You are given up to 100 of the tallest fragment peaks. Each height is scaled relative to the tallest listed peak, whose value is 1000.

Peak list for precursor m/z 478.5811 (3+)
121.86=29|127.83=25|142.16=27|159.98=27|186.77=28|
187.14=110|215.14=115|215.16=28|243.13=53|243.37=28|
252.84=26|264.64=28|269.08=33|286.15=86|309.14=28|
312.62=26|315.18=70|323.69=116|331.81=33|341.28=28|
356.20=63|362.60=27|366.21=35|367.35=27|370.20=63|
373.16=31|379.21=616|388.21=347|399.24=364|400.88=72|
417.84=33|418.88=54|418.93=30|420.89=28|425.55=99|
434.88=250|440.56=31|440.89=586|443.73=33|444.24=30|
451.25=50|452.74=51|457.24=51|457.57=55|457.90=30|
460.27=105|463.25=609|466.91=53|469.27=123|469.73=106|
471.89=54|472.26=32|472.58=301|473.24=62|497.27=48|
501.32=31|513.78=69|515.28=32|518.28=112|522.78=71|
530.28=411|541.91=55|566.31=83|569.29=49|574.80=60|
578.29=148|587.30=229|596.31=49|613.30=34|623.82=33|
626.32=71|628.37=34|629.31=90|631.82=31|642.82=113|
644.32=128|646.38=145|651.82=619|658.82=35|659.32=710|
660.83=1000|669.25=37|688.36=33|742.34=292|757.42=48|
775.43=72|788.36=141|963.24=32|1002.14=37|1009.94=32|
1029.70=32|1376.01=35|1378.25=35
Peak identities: 243.13: y2-H2O, 286.15: b2, 315.18: y5-NH3++, 323.69: y5++, 379.21: y6-H2O++, 388.21: y6++, 399.24: b3, 443.73: y7-H2O++, 452.74: y7++, 472.58: precursor-H2O+++, 513.78: b8-H2O++, 515.28: EEKK internal, 518.28: y4, 522.78: b8++, 530.28: b4, 574.80: y9++, 578.29: b9-H2O++, 587.30: b9++, 628.37: y5-H2O, 642.82: b10-H2O++, 646.38: y5, 651.82: b10++, 659.32: b5, 757.42: y6-H2O, 775.43: y6, 788.36: b6
Match: RELMEEKKEEI
Assignment confidence: 99%
Formula: C60H104N16O22S; Calculated mass: 1432.7232 Da; Precursor mass error: -1.2 ppm; Backbone bonds with an ion: 9 of 10; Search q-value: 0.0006; From protein: Talin-1 (TLN1, Q9Y490); Location: 131-141; Species: Homo sapiens; Order not fixed by the main ion series: R1-E2

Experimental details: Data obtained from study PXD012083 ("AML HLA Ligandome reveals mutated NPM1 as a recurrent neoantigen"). The biological material was derived from Homo sapiens. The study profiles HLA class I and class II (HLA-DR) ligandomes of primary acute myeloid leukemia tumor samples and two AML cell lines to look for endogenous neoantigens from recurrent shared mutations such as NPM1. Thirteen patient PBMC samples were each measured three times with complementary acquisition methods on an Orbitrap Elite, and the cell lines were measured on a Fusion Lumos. Experimental condition: material: peripheral blood mononuclear cells; clinical group: acute myeloid leukemia; extract: HLA-bound peptides (immunoprecipitation). Enzyme: none (no digestion step). Ions fragmented via CID.